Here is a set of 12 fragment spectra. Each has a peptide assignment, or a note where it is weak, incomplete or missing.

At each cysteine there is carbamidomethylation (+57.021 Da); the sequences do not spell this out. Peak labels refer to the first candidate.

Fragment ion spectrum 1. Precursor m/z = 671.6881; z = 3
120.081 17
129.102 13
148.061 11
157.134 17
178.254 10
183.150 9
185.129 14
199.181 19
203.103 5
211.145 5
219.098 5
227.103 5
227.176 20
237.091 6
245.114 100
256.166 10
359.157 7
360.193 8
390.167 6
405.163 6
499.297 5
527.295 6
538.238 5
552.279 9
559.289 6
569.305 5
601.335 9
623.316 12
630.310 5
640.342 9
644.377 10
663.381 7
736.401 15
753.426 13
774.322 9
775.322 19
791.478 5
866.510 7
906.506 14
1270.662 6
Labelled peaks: 148.061 y1 +E, 245.114 y2 +P, 359.157 y3 +N, 630.310 y6 +LGT, 185.129 b2 +AL, 256.166 b3 +A, 569.305 b7, 640.342 b8 +A, 753.426 b9 +L, 866.510 b10 +I, 1270.662 b14, 227.103 y2-H2O, 552.279 b7-NH3, 623.316 b8-NH3, 736.401 b9-NH3, 157.134 a2, 199.181 int. LI-CO, 227.176 int. LI, 405.163 int. TSTD
Candidates: {"ALAANAGALITSTDILGTNPE": "99%"}
Modified residues: none; Calculated monoisotopic mass: 2012.0426 Da; Share of listed intensity explained: 62%; Bonds covered: 11 of 20

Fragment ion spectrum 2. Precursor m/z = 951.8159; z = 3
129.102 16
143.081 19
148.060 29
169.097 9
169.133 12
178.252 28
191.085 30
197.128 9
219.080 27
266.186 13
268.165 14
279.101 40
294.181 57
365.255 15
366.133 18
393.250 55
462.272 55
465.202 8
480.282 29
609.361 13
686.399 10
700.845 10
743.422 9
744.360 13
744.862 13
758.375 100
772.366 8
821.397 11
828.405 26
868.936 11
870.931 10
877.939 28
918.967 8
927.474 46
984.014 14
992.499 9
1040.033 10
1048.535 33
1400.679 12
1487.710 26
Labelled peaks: 148.060 y1 +E, 279.101 y2 +M, 366.133 y3 +S, 465.202 y4 +V, 758.375 y7 +PPV, 686.399 b6, 743.422 b7 +G, 1400.679 b13, 700.845 b13^2+, 1487.710 b14 +S, 744.360 b14^2+, 828.405 b16^2+ +PA, 877.939 b17^2+ +V, 927.474 b18^2+ +V, 984.014 b19^2+ +L, 1048.535 b20^2+ +E, 294.181 b3-H2O, 868.936 b17-H2O^2+, 918.967 b18-NH3^2+, 1040.033 b20-NH3^2+, 169.097 int. PA, 169.133 int. PV-CO, 191.085 int. SM-CO, 197.128 int. PV, 219.080 int. SM, 268.165 int. PAV, 393.250 int. PPVV, 480.282 int. PPVVS, 609.361 int. PAVVLE, 744.862 b14^2+ iso1
Candidates: {"LPTRAFGPSETNESPAVVLEPPVVSME": "99%"}
Modified residues: none; Calculated monoisotopic mass: 2852.4266 Da; Share of listed intensity explained: 80%; Bonds covered: 13 of 26

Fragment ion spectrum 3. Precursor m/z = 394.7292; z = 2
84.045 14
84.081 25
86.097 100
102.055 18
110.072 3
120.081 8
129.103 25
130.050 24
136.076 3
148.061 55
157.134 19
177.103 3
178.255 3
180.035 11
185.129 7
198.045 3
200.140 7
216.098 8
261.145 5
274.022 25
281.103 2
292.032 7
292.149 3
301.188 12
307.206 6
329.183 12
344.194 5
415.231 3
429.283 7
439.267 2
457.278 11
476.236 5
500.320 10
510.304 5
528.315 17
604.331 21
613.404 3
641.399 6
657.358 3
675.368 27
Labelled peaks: 148.061 y1 +E, 261.145 y2 +L, 476.236 y5 +TGG, 604.331 y6 +K, 675.368 y7 +A, 185.129 b2 +LA, 528.315 b6, 641.399 b7 +L, 130.050 y1-H2O, 657.358 y7-H2O, 329.183 y7-H2O^2+, 510.304 b6-H2O, 157.134 a2, 500.320 a6, 613.404 a7, 200.140 int. AK, 216.098 int. TGG, 301.188 int. AKT, 344.194 int. KTGG, 84.045 immonium E-H2O, 84.081 immonium K-NH3, 86.097 immonium L/I, 102.055 immonium E
Candidates: {"LAKTGGLE": "98%"}
Modified residues: none; Calculated monoisotopic mass: 787.4440 Da; Share of listed intensity explained: 77%; Bonds covered: 5 of 7

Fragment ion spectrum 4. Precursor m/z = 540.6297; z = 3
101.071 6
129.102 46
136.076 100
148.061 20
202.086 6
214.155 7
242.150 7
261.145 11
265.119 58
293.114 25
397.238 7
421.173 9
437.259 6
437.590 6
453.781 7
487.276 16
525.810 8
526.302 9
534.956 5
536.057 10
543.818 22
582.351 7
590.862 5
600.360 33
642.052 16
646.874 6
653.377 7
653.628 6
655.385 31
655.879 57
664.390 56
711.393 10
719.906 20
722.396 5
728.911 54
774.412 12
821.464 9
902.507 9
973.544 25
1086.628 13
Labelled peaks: 148.061 y1 +E, 261.145 y2 +I, 774.412 y6, 902.507 y7 +K, 973.544 y8 +A, 487.276 y8^2+, 1086.628 y9 +I, 543.818 y9^2+, 600.360 y10^2+ +L, 664.390 y11^2+ +Q, 728.911 y12^2+ +E, 293.114 b2 +YE, 421.173 b3 +Q, 655.385 y11-H2O^2+, 655.879 y11-NH3^2+, 719.906 y12-H2O^2+, 265.119 a2, 534.956 p-NH3^3+, 214.155 int. QL-CO, 242.150 int. QL, 101.071 immonium Q, 136.076 immonium Y
Candidates: {"YEQLIAKNRKDIE": "99%"}
Modified residues: none; Calculated monoisotopic mass: 1618.8679 Da; Share of listed intensity explained: 77%; Bonds covered: 9 of 12

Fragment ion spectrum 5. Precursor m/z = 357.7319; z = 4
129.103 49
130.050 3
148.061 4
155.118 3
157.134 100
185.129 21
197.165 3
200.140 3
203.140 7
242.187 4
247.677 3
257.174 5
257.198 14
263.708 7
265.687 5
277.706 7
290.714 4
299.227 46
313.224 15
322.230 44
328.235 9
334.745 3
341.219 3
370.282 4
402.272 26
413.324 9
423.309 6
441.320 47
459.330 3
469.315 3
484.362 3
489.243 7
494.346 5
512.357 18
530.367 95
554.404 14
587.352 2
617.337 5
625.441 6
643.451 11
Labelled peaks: 148.061 y1 +E, 554.404 b5, 277.706 b5^2+, 130.050 y1-H2O
Candidates: {"LLAKKRGSKGKLE": "40%"}

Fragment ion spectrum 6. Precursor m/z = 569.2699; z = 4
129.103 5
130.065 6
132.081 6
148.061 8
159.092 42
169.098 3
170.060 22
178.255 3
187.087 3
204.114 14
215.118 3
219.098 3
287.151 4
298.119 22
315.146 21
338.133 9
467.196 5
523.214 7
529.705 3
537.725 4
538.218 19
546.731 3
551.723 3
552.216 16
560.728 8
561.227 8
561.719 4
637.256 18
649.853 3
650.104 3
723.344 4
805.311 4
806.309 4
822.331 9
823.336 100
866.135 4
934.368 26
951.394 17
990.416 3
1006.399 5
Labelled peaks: 148.061 y1 +E, 723.344 y11^2+
Candidates: {"LNNMQDLVEDYKKKYEDE": "60%"}

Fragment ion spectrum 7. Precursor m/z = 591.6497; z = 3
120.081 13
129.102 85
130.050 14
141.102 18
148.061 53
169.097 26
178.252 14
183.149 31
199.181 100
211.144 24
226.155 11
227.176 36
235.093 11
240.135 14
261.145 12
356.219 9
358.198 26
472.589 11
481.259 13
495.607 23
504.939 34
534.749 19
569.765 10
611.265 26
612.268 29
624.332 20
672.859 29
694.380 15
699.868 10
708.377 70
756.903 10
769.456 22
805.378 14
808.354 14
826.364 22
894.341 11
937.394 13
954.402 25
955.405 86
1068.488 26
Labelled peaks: 148.061 y1 +E, 261.145 y2 +I, 358.198 y3 +P, 624.332 b10^2+, 672.859 b11^2+ +P, 708.377 b12^2+ +A, 756.903 b13^2+ +P, 130.050 y1-H2O, 699.868 b12-NH3^2+, 120.081 immonium F
Candidates: {"FKCKVNNKDLPAPIE": "90%"}
Modified residues: only the fixed ones; Calculated monoisotopic mass: 1771.9291 Da; Share of listed intensity explained: 24%; Bonds covered: 5 of 14

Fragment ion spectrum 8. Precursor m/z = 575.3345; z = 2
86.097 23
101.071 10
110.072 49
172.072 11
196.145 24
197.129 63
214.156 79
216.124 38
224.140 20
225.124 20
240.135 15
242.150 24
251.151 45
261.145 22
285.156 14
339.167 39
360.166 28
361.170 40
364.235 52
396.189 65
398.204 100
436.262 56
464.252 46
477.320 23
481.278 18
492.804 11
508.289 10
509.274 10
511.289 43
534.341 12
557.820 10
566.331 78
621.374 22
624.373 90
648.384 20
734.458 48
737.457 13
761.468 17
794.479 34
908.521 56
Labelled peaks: 261.145 y2 +LE, 398.204 y3 +H, 511.289 y4 +L, 624.373 y5 +L, 737.457 y6 +I, 794.479 y7 +G, 908.521 y8 +N, 242.150 b2 +QL, 224.140 b2-H2O, 225.124 b2-NH3, 339.167 b3-NH3, 396.189 b4-NH3, 508.289 b5-H2O, 509.274 b5-NH3, 621.374 b6-H2O, 734.458 b7-H2O, 436.262 b8-H2O^2+, 492.804 b9-H2O^2+, 101.071 a1, 214.156 a2, 566.331 p-H2O^2+, 172.072 int. NG, 251.151 int. LH, 285.156 int. LNG, 364.235 int. LLH, 477.320 int. ILLH, 86.097 immonium L/I, 110.072 immonium H
Candidates: {"QLNGILLHLE": "99%"}
Modified residues: none; Calculated monoisotopic mass: 1148.6554 Da; Share of listed intensity explained: 76%; Bonds covered: 7 of 9

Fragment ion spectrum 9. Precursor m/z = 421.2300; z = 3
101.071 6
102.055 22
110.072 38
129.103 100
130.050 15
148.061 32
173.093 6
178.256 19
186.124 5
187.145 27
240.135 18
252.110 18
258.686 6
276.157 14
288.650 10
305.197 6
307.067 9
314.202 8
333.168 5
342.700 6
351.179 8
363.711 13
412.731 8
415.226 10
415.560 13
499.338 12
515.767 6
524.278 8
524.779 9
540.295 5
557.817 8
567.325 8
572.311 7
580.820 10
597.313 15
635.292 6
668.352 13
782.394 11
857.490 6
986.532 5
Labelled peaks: 148.061 y1 +E, 276.157 y2 +K, 635.292 y5 +TEE, 524.278 y8^2+ +RKQ, 580.820 y9^2+ +L, 186.124 b3^2+ +TLR, 499.338 b4 +K, 314.202 b5^2+ +Q, 857.490 b7 +TE, 986.532 b8 +E, 557.817 b9^2+ +K, 130.050 y1-H2O, 515.767 y8-NH3^2+, 572.311 y9-NH3^2+, 305.197 b5-H2O^2+, 187.145 a2, 415.226 p-H2O^3+, 415.560 p-NH3^3+, 101.071 immonium Q, 102.055 immonium E, 524.779 y8^2+ iso1
Candidates: {"TLRKQTEEKE": "99%"}
Modified residues: none; Calculated monoisotopic mass: 1260.6674 Da; Share of listed intensity explained: 42%; Bonds covered: 8 of 9

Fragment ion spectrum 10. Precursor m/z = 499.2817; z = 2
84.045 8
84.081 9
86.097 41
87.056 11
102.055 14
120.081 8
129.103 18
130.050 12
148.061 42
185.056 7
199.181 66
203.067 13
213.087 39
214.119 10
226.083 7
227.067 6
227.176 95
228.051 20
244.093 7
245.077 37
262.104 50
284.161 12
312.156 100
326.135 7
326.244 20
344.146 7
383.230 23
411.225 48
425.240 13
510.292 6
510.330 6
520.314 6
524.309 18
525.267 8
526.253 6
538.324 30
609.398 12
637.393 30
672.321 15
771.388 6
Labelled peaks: 148.061 y1 +E, 262.104 y2 +N, 672.321 y6, 771.388 y7 +V, 227.176 b2 +LL, 326.244 b3 +V, 538.324 b5 +PD, 637.393 b6 +V, 130.050 y1-H2O, 244.093 y2-H2O, 245.077 y2-NH3, 344.146 y3-NH3, 520.314 b5-H2O, 199.181 a2, 510.330 a5, 609.398 a6, 213.087 int. PD, 214.119 int. VN, 312.156 int. VPD, 411.225 int. VPDV, 425.240 int. LVPD, 525.267 int. PDVVN, 84.045 immonium E-H2O, 86.097 immonium L/I, 87.056 immonium N, 102.055 immonium E
Candidates: {"LLVPDVVNE": "99%"}
Modified residues: none; Calculated monoisotopic mass: 996.5492 Da; Share of listed intensity explained: 82%; Bonds covered: 6 of 8

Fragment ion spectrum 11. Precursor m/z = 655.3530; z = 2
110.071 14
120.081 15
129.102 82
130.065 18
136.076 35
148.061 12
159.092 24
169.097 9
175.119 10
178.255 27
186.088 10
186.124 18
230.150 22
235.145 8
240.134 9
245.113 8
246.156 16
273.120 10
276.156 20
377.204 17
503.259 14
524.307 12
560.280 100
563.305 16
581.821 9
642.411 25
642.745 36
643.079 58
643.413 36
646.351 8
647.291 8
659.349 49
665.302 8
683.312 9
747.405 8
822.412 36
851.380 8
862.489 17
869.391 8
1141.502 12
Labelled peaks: 148.061 y1 +E, 276.156 y2 +K, 377.204 y3 +T, 563.305 y5 +SV, 862.489 y8 +SLV, 524.307 y10^2+ +GK, 747.405 b7, 646.351 p-H2O^2+, 120.081 immonium F
Candidates: {"FDGKSLVSVTKE": "99%"}
Modified residues: none; Calculated monoisotopic mass: 1308.6925 Da; Share of listed intensity explained: 15%; Bonds covered: 6 of 11

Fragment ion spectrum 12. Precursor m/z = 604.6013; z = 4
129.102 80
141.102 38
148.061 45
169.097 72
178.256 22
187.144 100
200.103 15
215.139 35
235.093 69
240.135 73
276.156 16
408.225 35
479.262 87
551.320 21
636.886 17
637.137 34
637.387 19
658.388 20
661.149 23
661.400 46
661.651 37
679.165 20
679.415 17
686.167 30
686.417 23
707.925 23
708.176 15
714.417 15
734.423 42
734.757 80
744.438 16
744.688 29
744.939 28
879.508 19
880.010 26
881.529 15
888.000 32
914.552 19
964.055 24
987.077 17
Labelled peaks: 148.061 y1 +E, 276.156 y2 +K, 888.000 y17^2+, 734.423 y21^3+, 215.139 b2 +TL, 187.144 a2, 734.757 y21^3+ iso1
Candidates: {"TLAQVKPSGKTHQIRAALAPAKE": "60%"}

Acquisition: Biological source: Homo sapiens. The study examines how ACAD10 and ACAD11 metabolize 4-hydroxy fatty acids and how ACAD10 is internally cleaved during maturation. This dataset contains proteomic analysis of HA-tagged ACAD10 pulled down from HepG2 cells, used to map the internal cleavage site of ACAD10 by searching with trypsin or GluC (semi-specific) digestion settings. The sample: material: cell lysate affinity pull-down; extract: anti-HA pull-down. Digestion of the proteins employed Glu-C. The measurements used Orbitrap Fusion Lumos as the mass spectrometer and HCD for fragmentation.